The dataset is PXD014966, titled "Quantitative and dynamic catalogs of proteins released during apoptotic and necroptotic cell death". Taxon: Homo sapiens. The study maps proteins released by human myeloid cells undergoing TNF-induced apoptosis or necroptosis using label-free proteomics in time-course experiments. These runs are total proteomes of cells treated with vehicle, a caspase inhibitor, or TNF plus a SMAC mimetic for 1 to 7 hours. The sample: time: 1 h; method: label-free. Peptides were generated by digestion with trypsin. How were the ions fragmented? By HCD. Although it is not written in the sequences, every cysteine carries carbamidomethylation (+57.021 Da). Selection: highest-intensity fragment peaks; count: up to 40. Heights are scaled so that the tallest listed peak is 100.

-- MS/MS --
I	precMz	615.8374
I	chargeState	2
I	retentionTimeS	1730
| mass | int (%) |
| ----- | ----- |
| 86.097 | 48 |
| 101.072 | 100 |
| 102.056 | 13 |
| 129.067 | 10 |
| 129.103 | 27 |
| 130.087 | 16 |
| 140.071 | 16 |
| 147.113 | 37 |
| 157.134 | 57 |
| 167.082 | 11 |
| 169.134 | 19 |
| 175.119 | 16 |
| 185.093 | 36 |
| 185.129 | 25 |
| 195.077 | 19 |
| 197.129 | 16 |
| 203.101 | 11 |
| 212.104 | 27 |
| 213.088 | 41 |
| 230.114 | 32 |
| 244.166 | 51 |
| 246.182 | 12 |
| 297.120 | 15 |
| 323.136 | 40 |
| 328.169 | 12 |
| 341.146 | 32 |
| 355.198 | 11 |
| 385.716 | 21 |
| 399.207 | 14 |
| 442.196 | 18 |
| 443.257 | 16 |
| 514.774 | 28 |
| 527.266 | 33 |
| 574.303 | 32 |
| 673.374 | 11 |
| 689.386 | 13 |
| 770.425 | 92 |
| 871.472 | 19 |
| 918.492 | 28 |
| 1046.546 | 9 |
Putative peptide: ALQTQNSEIVK
Match confidence: near certain, 99%
Alternatives: none found
Modifications: none
Precursor error: -1.1 ppm
Intensity explained: 38%
Backbone bonds with an ion: 5 of 10
Neutral mass: 1229.660 Da
Order not fixed by the main ion series: A1-L2, T4-Q5, N6-I9
Annotated peaks:
* 86.097 = immonium L/I
* 101.072 = immonium Q
* 102.056 = immonium E
* 129.103 = y1-H2O
* 130.087 = y1-NH3
* 147.113 = y1
* 157.134 = a2
* 185.129 = b2
* 246.182 = y2
* 514.774 = y9-H2O(2+)
* 689.386 = y6
* 918.492 = y8
* 1046.546 = y9